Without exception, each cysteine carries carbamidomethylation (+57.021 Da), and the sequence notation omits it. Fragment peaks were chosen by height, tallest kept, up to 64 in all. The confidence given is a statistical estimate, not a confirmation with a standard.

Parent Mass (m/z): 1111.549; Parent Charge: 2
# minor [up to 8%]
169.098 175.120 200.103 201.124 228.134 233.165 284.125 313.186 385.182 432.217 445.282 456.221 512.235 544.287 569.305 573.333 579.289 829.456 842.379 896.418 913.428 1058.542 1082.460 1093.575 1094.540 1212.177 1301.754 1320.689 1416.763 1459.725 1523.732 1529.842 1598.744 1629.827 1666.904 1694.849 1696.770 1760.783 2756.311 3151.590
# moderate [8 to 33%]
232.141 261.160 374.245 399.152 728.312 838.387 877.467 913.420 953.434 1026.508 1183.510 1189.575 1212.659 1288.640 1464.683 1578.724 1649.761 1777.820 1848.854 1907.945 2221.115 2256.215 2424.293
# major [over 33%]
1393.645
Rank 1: FLIAQANAPLTEDMQFAEGR 0.99
Modifications: none
Formula: C98H152N26O31S
Share of listed intensity explained: 48%
Cleavages seen: 14 of 19
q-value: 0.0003
Source protein: DNA-directed RNA polymerase subunit beta (rpoB, A0ABY3Z409)
Position in protein: 525-544
Species: Streptomyces rimosus
Precursor neutral mass: 2221.083 Da
Order taken from the database: F1-L2, P9-L10, E12-D13, M14-Q15, A17-E18
Ions assigned: y1 at 175.120; y2 at 232.141; y4 at 432.217; y5 at 579.289; y7 at 838.387; y9 at 1082.460; y10 at 1183.510; y12 at 1393.645; y13 at 1464.683; y14 at 1578.724; y15 at 1649.761; y16 at 1777.820; y17 at 1848.854; b2 at 261.160; b3 at 374.245; b4 at 445.282; b8 at 829.456; y16-NH3 at 1760.783; a2 at 233.165; internal AP at 169.098; internal AQ at 200.103; internal IAQ at 313.186; internal AQAN at 385.182

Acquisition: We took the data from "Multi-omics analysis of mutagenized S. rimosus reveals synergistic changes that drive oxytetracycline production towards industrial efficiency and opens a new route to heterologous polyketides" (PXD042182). Species: Streptomyces rimosus subsp. rimosus. Sample details: material: cells. Protein cleavage by trypsin. Mass spectrometer: Q Exactive HF. Peaks come from MaxQuant's processed lists, in which most multiply charged fragments are given as 1+.